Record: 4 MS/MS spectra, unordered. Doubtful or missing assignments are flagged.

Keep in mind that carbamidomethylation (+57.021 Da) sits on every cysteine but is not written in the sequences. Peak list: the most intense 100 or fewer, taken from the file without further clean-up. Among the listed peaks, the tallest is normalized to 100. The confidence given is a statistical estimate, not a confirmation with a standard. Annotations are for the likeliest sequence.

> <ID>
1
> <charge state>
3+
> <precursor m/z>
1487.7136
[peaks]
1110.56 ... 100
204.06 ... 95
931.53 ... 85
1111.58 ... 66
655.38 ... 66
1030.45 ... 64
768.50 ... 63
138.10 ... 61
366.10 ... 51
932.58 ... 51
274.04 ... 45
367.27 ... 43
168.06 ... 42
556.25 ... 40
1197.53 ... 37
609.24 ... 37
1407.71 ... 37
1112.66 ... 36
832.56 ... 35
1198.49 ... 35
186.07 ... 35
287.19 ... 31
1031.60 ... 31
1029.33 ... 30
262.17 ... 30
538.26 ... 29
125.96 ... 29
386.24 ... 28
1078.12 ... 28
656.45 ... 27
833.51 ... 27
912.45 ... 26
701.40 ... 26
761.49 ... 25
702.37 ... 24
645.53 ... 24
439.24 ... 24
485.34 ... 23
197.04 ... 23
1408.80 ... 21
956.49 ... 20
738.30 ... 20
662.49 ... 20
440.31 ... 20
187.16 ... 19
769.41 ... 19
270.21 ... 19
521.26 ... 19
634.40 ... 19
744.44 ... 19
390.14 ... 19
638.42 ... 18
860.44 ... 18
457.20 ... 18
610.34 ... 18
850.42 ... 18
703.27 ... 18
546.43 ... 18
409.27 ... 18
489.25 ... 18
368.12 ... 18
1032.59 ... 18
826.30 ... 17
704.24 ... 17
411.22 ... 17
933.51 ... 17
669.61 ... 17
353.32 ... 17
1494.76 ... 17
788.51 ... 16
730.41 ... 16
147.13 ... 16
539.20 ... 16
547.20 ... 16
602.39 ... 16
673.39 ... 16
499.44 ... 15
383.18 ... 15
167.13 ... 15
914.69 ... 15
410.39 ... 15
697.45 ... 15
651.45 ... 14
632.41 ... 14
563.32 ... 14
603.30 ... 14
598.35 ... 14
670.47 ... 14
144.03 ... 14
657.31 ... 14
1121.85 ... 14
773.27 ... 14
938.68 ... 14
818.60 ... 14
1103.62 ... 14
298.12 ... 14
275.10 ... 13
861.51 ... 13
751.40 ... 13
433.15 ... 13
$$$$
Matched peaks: none
ID: unidentified

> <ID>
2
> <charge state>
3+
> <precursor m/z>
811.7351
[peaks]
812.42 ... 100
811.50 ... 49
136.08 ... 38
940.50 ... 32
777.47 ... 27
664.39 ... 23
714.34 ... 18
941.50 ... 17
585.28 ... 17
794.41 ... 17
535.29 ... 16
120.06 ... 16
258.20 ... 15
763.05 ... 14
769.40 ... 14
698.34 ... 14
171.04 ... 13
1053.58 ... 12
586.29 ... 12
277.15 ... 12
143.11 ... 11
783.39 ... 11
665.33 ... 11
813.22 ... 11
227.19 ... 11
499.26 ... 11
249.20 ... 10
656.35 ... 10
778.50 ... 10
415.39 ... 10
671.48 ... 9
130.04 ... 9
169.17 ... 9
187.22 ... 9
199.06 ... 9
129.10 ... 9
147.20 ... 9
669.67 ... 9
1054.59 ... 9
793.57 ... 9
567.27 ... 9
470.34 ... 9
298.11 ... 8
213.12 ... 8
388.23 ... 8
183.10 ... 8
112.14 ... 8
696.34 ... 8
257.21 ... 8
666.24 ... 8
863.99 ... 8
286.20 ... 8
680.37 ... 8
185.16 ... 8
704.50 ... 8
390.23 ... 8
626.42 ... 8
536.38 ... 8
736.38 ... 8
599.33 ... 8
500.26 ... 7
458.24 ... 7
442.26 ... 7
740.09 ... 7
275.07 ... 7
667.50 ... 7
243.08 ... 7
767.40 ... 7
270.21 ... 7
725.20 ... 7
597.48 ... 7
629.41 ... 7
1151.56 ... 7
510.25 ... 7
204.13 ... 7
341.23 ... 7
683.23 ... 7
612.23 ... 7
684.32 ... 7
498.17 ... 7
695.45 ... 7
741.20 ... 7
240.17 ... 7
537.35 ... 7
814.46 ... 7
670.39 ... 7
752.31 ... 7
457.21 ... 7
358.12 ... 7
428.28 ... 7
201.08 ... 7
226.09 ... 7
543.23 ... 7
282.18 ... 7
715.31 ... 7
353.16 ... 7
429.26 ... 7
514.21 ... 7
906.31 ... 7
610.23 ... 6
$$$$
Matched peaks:
147.20,y1
275.07,y2
388.23,y3
535.29,y4
664.39,y5
777.47,y6
940.50,y7
1053.58,y8
171.04,b2
270.21,b3
585.28,b6
656.35,b7
769.40,b8
129.10,y1-H2O
130.04,y1-NH3
567.27,b6-H2O
470.34,b10-H3PO4^2
698.34,b14-H3PO4^2
143.11,a2
120.06,Imm-F
136.08,Imm-Y
665.33,y5 isotope
778.50,y6 isotope
941.50,y7 isotope
1054.59,y8 isotope
ID: AVVGEEALTS(+79.97)DDLLYLEFLQK [medium, 65%] / AVVGEEALT(+79.97)SDDLLYLEFLQK [very low, 35%]
Too few site-determining ions to place the modification firmly.

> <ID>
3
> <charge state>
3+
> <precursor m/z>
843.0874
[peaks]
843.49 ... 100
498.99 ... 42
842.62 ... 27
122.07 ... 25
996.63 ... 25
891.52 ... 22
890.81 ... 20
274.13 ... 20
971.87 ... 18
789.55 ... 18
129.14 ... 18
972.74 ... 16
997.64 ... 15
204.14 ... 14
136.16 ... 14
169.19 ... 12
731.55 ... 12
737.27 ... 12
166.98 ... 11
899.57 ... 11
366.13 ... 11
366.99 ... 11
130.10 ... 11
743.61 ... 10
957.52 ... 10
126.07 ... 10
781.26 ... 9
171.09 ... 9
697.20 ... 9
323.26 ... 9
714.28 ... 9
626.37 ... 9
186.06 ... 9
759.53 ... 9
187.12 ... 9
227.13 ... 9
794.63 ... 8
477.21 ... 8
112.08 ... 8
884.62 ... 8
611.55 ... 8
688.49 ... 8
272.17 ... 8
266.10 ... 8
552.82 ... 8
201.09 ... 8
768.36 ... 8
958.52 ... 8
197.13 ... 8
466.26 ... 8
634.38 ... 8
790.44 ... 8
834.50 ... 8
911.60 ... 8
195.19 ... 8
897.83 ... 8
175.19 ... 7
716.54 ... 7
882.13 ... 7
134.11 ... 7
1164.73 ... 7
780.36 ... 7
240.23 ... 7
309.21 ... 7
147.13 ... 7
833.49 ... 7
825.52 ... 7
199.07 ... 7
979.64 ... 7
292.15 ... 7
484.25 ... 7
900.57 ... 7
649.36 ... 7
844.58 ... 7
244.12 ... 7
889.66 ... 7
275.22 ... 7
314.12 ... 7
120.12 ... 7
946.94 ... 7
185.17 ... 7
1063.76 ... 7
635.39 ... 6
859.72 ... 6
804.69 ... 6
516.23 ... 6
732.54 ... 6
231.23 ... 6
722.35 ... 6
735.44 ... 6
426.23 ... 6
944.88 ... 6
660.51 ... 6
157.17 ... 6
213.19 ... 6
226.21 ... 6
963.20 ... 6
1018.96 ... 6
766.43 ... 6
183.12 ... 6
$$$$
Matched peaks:
175.19,y1
272.17,y2
466.26,y4
634.38,y6
731.55,y7
899.57,y9
996.63,y10
498.99,y10^2
1164.73,y12
688.49,y15^2
737.27,y16^2
157.17,y1-H2O
183.12,b2-H3PO4
789.55,b10-H3PO4
957.52,b12-H3PO4
790.44,b10-H3PO4 isotope
900.57,y9 isotope
958.52,b12-H3PO4 isotope
997.64,y10 isotope
ID: IS(+79.97)PSGPGGPGPAPGPGPAPPAPPAPPPR [medium, 70%] / ISPS(+79.97)GPGGPGPAPGPGPAPPAPPAPPPR [very low, 25%]
Too few site-determining ions to place the modification firmly.

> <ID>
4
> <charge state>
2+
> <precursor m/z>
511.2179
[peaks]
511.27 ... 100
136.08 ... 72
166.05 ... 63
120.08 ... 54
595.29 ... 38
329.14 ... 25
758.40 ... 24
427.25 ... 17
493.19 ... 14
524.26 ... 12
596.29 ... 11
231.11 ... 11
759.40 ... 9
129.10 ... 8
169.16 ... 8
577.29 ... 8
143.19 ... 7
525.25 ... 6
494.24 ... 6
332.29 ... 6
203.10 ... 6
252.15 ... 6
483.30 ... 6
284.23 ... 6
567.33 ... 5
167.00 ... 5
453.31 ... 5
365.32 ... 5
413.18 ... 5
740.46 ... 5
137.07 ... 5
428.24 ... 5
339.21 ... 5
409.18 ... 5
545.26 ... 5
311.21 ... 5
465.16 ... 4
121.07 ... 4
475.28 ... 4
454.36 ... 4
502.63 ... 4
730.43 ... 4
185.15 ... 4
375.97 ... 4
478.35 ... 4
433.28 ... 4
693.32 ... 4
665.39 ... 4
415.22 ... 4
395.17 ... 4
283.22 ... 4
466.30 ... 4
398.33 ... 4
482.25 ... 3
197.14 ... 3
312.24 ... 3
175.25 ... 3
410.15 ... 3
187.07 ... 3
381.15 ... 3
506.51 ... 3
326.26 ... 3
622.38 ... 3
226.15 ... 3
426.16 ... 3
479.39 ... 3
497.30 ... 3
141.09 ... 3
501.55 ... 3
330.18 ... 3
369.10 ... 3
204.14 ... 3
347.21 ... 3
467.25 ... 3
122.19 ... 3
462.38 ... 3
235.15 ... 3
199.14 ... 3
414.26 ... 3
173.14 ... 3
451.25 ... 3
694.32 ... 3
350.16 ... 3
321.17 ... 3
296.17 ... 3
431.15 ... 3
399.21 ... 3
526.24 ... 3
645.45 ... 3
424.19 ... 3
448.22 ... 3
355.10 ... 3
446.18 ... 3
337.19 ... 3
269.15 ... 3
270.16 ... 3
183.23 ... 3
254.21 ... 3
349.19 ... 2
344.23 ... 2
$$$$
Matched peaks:
166.05,y1
329.14,y2
231.11,b2
344.23,b3
326.26,b3-H2O
427.25,b4-H3PO4
524.26,b5-H3PO4
595.29,b6-H3PO4
758.40,b7-H3PO4
203.10,a2
120.08,Imm-F
136.08,Imm-Y
428.24,b4-H3PO4 isotope
596.29,b6-H3PO4 isotope
759.40,b7-H3PO4 isotope
ID: TELT(+79.97)PAYF [high, 98%]
Elemental formula: C45H65N8O17P
Explained intensity: 45%
Order not shown by the fragments: T1-E2, T4-A6

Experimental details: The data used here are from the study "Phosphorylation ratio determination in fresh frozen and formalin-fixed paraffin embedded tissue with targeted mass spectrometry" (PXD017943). The biological source of the sample is Homo sapiens. Note that the instrument was Orbitrap Fusion Lumos. MS2 resolution: low (0.5 m/z tolerance).